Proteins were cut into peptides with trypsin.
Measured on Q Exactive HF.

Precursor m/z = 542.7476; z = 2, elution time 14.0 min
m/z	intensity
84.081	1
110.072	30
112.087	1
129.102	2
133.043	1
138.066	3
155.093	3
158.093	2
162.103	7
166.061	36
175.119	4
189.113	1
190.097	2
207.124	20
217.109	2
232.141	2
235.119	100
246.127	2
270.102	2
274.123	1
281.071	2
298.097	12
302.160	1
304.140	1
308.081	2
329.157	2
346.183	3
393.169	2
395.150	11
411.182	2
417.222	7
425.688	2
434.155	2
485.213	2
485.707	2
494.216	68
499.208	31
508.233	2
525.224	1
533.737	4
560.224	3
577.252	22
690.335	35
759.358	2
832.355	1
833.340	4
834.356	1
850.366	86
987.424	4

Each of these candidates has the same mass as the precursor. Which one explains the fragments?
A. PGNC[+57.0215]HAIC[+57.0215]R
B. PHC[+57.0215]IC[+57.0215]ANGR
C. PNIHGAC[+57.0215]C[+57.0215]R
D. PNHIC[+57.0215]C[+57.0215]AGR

Best fit: B

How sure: probable, 90%
Matched peaks: {"immonium H": 110.072, "immonium R-NH3": 112.087, "immonium C(cam)": 133.043, "y1-NH3": 158.093, "y1": 175.119, "a2": 207.124, "b2-H2O": 217.109, "y2": 232.141, "b2": 235.119, "int(C[+57.0215]I-CO)": 246.127, "int(HC[+57.0215]-CO)": 270.102, "int(C[+57.0215]I)": 274.123, "int(HC[+57.0215])": 298.097, "y3-NH3": 329.157, "y3": 346.183, "b3": 395.150, "int(HC[+57.0215]I)": 411.182, "y4": 417.222, "y7^2+": 425.688, "int(C[+57.0215]IC[+57.0215])": 434.155, "y8-NH3^2+": 485.707, "y8^2+": 494.216, "b4": 508.233, "p-H2O^2+": 533.737, "y5-NH3": 560.224, "y5": 577.252, "y6": 690.335, "y7-NH3": 833.340, "y7": 850.366, "y8": 987.424}